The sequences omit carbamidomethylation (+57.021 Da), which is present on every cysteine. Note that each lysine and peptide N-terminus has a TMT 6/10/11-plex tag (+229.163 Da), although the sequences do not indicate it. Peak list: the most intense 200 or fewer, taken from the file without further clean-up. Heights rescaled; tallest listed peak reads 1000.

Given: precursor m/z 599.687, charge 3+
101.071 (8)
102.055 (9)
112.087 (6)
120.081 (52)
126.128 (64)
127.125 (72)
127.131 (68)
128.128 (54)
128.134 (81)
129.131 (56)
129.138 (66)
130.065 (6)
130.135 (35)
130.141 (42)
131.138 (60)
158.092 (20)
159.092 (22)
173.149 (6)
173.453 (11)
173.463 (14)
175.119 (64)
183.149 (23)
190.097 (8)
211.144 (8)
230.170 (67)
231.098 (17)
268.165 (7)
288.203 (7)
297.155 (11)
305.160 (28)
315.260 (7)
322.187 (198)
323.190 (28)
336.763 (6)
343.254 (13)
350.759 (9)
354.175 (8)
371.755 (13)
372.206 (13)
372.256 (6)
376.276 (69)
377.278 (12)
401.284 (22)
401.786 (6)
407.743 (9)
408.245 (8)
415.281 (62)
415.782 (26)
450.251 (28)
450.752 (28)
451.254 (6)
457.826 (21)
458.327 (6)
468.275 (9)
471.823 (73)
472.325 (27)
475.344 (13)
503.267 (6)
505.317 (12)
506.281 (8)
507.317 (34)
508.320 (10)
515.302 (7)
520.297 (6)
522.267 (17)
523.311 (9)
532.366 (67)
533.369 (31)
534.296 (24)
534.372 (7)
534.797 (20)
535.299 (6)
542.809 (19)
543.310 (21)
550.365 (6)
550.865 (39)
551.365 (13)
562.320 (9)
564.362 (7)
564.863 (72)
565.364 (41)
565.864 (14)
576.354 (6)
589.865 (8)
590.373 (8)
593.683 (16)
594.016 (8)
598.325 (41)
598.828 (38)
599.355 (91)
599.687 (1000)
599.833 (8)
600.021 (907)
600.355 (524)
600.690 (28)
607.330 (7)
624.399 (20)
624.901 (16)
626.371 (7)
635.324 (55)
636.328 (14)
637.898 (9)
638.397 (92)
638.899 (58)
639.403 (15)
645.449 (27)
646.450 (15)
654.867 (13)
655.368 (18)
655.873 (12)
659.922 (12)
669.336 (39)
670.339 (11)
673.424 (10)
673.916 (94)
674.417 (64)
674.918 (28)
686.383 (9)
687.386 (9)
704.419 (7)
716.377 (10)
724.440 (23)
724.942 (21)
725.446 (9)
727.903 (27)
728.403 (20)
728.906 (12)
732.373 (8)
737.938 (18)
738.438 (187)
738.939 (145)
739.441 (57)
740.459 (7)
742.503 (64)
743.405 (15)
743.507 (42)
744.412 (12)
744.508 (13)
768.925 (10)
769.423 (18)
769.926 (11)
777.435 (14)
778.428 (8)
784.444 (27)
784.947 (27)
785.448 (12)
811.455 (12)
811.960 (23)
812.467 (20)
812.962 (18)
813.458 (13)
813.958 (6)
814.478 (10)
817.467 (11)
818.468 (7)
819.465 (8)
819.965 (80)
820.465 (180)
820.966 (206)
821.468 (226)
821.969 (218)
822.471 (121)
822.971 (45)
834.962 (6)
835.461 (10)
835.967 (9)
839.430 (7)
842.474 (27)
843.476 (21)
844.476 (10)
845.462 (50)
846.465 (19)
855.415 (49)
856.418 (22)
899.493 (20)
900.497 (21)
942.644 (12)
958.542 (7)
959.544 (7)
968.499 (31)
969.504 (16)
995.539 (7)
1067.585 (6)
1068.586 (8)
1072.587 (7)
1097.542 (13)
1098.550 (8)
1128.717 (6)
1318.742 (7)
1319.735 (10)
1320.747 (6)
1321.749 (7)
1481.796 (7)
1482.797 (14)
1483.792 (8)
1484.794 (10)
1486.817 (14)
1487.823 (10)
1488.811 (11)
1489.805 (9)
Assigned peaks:
ion	m/z
imm(E)	102.055
imm(R-NH3)	112.087
imm(F)	120.081
reporter	126.128
reporter	127.125
reporter	127.131
reporter	128.128
reporter	128.134
reporter	129.131
reporter	129.138
reporter	130.135
reporter	130.141
reporter	131.138
y1-NH3	158.092
imm(W)	159.092
y1	175.119
tag ion	230.170
y2-NH3	305.160
a1	315.260
y2	322.187
y2 iso1	323.190
b1	343.254
b2^2	350.759
b3^2	415.281
b3^2 iso1	415.782
b4^2	471.823
b4^2 iso1	472.325
y4	522.267
b5^2	564.863
b5^2 iso1	565.364
b5^2 iso2	565.864
precursor-H2O^3	593.683
precursor-H2O^3 iso1	594.016
precursor^3	599.687
precursor^3 iso1	600.021
precursor^3 iso2	600.355
precursor^3 iso3	600.690
b6^2	638.397
b6^2 iso1	638.899
b6^2 iso2	639.403
y5	669.336
y5 iso1	670.339
b7^2	673.916
b7^2 iso1	674.417
b7^2 iso2	674.918
y9^2	727.903
y9^2 iso1	728.403
y9^2 iso2	728.906
b8^2	738.438
b8^2 iso1	738.939
b8^2 iso2	739.441
y6	855.415
y6 iso1	856.418
b4	942.644
y7	968.499
y7 iso1	969.504
y8	1097.542
y8 iso1	1098.550
b5	1128.717
Proposed peptides:
- LKELWFAEFR - 0.99
Modifications: only the fixed ones; Backbone bonds with an ion: 9 of 9; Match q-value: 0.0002; Source protein: Dynein axonemal heavy chain 3 (DNAH3, Q8TD57); Species: Homo sapiens; Precursor neutral mass: 1796.039 Da
Looks chimeric with: THFAGVGPAQLLDLPLGVK, 4+, precursor 598.61. Ions: y1 376.276, b2 468.275, y2 475.344, y3 532.366, y4 645.449, b4 686.383, y5 742.503, b5 743.405, b6 842.474, b7 899.493, b9 1067.585

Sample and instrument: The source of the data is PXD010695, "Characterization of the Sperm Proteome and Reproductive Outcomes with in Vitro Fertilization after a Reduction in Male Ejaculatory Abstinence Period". The sample was prepared from Homo sapiens. Experimental condition: material: sperm from semen; clinical group: normal. Enzyme: trypsin. Data were collected with HCD fragmentation on Orbitrap Fusion.